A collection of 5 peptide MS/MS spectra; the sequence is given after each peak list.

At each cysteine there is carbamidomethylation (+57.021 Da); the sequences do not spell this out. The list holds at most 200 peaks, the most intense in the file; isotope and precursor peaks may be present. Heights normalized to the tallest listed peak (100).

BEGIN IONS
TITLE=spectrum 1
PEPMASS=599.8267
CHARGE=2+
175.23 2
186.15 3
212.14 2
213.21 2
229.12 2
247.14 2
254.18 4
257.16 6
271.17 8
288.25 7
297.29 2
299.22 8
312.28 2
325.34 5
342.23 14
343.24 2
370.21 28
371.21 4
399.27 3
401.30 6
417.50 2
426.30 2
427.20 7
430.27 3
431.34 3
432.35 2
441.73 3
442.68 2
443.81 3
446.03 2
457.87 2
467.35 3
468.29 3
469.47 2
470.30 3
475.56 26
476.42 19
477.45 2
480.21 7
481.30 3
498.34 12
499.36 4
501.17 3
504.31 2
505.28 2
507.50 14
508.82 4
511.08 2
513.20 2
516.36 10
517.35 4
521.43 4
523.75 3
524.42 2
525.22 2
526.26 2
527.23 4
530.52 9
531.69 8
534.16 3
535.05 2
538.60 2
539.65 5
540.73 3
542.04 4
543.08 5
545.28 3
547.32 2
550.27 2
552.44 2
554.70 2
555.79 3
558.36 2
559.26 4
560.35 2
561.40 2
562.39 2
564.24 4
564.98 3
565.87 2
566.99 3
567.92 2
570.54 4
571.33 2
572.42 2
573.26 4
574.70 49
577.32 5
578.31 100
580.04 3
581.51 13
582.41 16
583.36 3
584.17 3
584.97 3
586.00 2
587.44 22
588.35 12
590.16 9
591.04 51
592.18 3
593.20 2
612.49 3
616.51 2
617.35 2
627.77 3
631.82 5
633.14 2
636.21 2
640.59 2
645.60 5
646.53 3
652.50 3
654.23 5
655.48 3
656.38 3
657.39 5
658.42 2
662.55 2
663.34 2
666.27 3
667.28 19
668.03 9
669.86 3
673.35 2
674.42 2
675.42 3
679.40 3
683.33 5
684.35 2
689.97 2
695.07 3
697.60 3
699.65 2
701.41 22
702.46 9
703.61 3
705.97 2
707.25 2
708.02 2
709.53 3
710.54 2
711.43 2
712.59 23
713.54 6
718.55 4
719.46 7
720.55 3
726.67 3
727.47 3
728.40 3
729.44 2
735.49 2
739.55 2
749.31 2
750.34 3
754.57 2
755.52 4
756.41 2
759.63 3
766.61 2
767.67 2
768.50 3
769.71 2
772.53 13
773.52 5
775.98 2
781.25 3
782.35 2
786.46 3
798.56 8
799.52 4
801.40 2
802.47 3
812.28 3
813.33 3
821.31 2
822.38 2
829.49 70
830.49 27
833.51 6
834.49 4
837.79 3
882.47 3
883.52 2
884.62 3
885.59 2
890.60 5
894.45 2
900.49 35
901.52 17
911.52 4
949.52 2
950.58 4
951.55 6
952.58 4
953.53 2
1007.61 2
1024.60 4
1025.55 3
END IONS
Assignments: 175.23 -> y1; 186.15 -> b3; 288.25 -> y2; 299.22 -> b4; 342.23 -> a5; 370.21 -> b5; 371.21 -> b5 iso1; 401.30 -> y3; 498.34 -> b7; 507.50 -> y10^2+; 516.36 -> y4; 517.35 -> y4 iso1; 587.44 -> y5; 591.04 -> parent-H2O^2+; 701.41 -> y6; 702.46 -> y6 iso1; 772.53 -> y7; 773.52 -> y7 iso1; 829.49 -> y8; 830.49 -> y8 iso1; 900.49 -> y9; 901.52 -> y9 iso1; 911.52 -> b11; 1024.60 -> b12; 1025.55 -> b12 iso1
First choice: GGALAGANADLLR
Confidence: very high, 99%
Alternative assignments: -
Organism: Chlamydomonas reinhardtii; Order taken from the database: G1-A3

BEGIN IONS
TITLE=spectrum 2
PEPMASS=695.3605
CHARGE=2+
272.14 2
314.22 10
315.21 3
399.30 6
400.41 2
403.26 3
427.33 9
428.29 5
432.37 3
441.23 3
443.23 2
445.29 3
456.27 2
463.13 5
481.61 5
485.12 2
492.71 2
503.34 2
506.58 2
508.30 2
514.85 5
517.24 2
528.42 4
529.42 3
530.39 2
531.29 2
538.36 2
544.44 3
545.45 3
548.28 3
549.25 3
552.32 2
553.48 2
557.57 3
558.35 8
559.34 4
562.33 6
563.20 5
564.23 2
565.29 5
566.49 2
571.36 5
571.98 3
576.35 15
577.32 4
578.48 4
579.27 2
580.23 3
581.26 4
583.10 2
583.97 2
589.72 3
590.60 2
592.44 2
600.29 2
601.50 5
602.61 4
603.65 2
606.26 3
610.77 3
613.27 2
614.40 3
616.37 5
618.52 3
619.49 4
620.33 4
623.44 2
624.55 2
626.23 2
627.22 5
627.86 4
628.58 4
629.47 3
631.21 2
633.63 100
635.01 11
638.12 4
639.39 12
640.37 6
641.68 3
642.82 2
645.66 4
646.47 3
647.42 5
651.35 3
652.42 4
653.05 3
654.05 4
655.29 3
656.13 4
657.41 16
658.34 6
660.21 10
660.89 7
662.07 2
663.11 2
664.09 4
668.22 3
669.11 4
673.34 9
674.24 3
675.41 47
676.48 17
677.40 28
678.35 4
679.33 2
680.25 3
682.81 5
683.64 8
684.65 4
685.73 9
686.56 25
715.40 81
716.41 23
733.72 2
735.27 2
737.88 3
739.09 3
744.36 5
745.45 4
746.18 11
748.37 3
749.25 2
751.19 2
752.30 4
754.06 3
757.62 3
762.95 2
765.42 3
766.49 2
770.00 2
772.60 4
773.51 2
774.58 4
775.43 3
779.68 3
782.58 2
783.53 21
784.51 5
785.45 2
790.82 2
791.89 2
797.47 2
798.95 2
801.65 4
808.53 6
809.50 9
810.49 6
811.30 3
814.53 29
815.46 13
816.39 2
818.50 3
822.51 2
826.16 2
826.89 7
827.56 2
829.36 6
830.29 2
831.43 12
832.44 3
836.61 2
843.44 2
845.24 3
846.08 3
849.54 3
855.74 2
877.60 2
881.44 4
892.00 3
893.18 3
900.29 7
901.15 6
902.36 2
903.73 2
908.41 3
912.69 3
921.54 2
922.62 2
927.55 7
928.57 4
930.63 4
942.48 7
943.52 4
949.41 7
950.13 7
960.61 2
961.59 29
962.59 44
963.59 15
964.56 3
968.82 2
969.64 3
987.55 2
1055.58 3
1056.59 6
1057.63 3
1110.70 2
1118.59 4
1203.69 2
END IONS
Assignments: 272.14 -> y2; 403.26 -> y3; 445.29 -> b4-H2O; 531.29 -> y4; 558.35 -> b5-H2O; 559.34 -> b5-H2O iso1; 576.35 -> b5; 577.32 -> b5 iso1; 657.41 -> b6-H2O; 658.34 -> b6-H2O iso1; 675.41 -> b6; 676.48 -> b6 iso1; 686.56 -> parent-H2O^2+; 715.40 -> y6; 716.41 -> y6 iso1; 814.53 -> y7; 815.46 -> y7 iso1; 831.43 -> a8; 927.55 -> y8; 928.57 -> y8 iso1; 987.55 -> b9; 1118.59 -> b10
First choice: SFVEIVPSQMPR
Confidence: very high, 99%
Alternative assignments: -
Order taken from the database: S1-E4, P7-S8, P11-R12

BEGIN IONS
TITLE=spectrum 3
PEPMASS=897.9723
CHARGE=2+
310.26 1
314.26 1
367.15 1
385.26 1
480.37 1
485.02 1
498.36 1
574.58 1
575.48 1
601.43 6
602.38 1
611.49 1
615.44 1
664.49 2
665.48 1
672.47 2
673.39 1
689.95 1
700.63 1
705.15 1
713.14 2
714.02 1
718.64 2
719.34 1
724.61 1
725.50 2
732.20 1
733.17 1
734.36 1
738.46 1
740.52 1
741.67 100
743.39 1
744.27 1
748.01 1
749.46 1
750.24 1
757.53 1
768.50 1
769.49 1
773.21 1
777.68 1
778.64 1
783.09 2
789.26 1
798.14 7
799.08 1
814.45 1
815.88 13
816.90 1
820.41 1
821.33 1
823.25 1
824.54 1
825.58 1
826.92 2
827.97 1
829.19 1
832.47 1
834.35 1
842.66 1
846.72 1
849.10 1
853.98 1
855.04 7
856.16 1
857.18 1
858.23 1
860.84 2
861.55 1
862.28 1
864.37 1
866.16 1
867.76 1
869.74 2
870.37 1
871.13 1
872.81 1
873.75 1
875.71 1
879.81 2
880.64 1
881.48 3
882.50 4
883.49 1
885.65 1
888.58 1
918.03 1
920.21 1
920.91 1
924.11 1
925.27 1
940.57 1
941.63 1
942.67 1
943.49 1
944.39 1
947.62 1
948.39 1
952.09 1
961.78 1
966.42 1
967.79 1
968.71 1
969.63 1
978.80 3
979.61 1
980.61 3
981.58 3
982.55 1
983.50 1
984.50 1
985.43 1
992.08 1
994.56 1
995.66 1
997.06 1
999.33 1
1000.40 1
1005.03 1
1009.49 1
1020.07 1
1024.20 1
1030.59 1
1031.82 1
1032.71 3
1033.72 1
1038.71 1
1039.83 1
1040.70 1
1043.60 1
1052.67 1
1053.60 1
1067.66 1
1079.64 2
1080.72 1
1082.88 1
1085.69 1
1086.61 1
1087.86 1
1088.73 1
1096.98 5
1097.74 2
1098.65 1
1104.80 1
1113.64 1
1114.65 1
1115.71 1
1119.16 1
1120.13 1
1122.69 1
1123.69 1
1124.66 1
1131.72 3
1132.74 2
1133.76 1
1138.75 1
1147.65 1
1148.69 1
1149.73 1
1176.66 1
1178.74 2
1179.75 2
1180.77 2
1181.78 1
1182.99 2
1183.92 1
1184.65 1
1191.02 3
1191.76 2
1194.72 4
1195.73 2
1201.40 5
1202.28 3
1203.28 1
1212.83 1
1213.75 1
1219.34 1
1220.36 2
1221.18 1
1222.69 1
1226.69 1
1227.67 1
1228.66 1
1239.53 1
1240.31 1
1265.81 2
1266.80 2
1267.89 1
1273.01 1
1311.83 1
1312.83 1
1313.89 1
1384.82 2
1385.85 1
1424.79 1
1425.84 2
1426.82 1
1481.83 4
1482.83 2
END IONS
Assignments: 601.43 -> y5; 602.38 -> y5 iso1; 741.67 -> y15^2+; 798.14 -> y16^2+; 981.58 -> b10; 982.55 -> b10 iso1; 1131.72 -> y11; 1132.74 -> y11 iso1; 1194.72 -> b13; 1195.73 -> b13 iso1; 1384.82 -> y14; 1385.85 -> y14 iso1; 1481.83 -> y15; 1482.83 -> y15 iso1
First choice: SLLPPGVTSEAAAPEDLK
Confidence: high, 90%
Alternative assignments: -
Organism: Chlamydomonas reinhardtii; Order taken from the database: S1-L2, P5-V7, T8-E10, P14-K18

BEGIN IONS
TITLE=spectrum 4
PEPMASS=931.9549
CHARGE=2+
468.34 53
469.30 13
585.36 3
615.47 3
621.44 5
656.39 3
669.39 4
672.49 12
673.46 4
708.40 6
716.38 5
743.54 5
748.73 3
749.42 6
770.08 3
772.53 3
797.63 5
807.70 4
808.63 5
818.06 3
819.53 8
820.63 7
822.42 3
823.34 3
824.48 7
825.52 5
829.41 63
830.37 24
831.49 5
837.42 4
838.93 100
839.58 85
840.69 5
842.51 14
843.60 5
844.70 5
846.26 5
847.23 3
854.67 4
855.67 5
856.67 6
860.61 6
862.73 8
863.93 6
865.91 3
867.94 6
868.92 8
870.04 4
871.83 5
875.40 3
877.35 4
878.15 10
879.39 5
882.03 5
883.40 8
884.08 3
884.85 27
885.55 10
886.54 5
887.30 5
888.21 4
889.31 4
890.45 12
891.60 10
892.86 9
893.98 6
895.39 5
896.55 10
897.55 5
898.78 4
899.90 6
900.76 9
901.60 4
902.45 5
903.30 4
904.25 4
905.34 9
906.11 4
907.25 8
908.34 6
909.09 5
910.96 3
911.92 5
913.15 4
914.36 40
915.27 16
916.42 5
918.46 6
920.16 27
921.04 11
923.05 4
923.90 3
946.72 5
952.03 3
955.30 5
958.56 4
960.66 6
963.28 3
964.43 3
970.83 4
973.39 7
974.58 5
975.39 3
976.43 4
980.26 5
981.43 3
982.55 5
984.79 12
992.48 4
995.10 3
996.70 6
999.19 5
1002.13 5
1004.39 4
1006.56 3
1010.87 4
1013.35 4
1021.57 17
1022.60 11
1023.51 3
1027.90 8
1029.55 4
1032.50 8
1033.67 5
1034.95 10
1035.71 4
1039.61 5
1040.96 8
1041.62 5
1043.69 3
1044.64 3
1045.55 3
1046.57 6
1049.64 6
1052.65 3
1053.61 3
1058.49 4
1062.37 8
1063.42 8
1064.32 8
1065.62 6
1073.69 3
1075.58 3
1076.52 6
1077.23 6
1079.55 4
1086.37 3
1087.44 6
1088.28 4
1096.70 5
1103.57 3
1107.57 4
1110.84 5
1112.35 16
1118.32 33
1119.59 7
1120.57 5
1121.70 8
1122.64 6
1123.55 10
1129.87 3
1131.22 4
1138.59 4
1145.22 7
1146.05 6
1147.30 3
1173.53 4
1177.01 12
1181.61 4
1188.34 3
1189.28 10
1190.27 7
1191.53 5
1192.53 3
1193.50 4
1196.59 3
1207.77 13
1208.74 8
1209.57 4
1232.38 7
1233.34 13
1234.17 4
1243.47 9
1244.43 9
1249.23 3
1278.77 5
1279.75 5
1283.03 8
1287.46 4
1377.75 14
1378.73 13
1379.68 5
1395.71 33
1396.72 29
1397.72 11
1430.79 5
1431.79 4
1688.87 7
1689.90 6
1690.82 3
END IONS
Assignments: 468.34 -> y4; 469.30 -> y4 iso1; 585.36 -> b6; 615.47 -> y5; 656.39 -> b7; 672.49 -> y6; 673.46 -> y6 iso1; 819.53 -> y7; 824.48 -> b9-H2O; 825.52 -> b9-H2O iso1; 842.51 -> b9; 843.60 -> b9 iso1; 890.45 -> y8; 896.55 -> y17^2+; 1021.57 -> y9; 1022.60 -> y9 iso1; 1044.64 -> b11; 1191.53 -> b12; 1192.53 -> b12 iso1; 1207.77 -> y11; 1208.74 -> y11 iso1; 1278.77 -> y12; 1377.75 -> y13; 1378.73 -> y13 iso1; 1395.71 -> b14; 1396.72 -> b14 iso1; 1688.87 -> b17; 1689.90 -> b17 iso1
First choice: AADLDVASVMAM[Oxidation]GFPPVR
Confidence: very high, 99%
Alternative assignments: -
Organism: Chlamydomonas reinhardtii; Order taken from the database: A2-D5, S8-V9, P15-V17

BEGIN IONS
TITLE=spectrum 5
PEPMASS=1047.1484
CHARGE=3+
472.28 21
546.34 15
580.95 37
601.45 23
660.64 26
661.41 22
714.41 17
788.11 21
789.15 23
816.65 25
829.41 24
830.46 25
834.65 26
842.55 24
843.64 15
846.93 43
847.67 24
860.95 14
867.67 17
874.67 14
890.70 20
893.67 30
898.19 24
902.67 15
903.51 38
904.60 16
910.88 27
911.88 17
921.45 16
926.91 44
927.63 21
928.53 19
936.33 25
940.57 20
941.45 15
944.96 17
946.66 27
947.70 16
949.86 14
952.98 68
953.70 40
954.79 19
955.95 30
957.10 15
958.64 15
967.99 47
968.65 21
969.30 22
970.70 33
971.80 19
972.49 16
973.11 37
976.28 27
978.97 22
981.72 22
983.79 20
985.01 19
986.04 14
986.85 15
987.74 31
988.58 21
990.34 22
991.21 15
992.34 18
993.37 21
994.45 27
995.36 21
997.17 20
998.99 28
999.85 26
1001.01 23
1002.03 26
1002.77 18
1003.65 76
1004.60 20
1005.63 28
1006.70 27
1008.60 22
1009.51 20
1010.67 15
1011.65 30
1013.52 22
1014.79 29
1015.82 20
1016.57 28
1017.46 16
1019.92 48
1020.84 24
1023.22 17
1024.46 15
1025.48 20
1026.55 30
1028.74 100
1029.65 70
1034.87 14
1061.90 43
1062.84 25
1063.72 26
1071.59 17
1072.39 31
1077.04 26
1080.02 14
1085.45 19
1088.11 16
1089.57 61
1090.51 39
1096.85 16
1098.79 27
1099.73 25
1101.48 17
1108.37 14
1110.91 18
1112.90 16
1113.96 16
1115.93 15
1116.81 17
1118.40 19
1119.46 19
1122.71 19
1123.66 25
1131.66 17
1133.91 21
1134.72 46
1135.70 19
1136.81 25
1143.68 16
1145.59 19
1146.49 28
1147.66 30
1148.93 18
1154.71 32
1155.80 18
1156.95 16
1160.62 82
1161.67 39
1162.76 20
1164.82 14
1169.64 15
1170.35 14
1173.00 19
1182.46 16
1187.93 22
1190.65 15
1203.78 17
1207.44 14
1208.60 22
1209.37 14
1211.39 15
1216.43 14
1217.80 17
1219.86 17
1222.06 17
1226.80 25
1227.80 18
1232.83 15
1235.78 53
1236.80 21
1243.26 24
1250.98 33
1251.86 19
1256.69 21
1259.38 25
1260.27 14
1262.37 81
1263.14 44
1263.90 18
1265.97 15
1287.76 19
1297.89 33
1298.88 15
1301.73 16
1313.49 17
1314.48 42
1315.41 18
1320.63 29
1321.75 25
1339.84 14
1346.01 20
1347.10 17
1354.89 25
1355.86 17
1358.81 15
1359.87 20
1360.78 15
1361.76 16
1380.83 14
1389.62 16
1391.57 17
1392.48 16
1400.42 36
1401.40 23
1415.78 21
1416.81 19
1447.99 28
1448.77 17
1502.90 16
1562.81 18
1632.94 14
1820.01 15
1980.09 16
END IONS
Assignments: 546.34 -> y4; 580.95 -> y10^2+; 816.65 -> y7; 846.93 -> y14^2+; 874.67 -> b10; 952.98 -> y16^2+; 987.74 -> b11; 988.58 -> b11 iso1; 1003.65 -> y17^2+; 1063.72 -> y9; 1077.04 -> y18^2+; 1134.72 -> b12; 1135.70 -> b12 iso1; 1160.62 -> y10; 1161.67 -> y10 iso1; 1235.78 -> b13; 1236.80 -> b13 iso1; 1259.38 -> y22^2+; 1287.76 -> y23^2+; 1297.89 -> b25^2+; 1320.63 -> y11; 1321.75 -> y11 iso1; 1354.89 -> b26^2+; 1391.57 -> y12; 1392.48 -> y12 iso1; 1400.42 -> y25^2+; 1447.99 -> b27^2+ or b15; 1562.81 -> b16; 1820.01 -> b18; 1980.09 -> b19
First choice: VVAAPQGPPGLFTPDDWACPSCGNVNWAR
Confidence: very high, 99%
Alternative assignments: -
Organism: Chlamydomonas reinhardtii; Order taken from the database: V1-A4, P5-Q6, P8-G10, P14-D15, S21-C22, G23-V25, W27-R29

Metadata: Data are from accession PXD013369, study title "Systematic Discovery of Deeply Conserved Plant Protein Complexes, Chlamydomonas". The sample under study is from Chlamydomonas reinhardtii. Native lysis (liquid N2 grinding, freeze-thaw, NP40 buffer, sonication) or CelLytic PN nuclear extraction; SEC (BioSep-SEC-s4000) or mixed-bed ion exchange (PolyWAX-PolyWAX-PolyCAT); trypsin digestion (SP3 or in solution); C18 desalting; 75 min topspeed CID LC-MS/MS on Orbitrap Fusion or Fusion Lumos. enzyme=trypsin. Fragment tolerance: 0.5 m/z.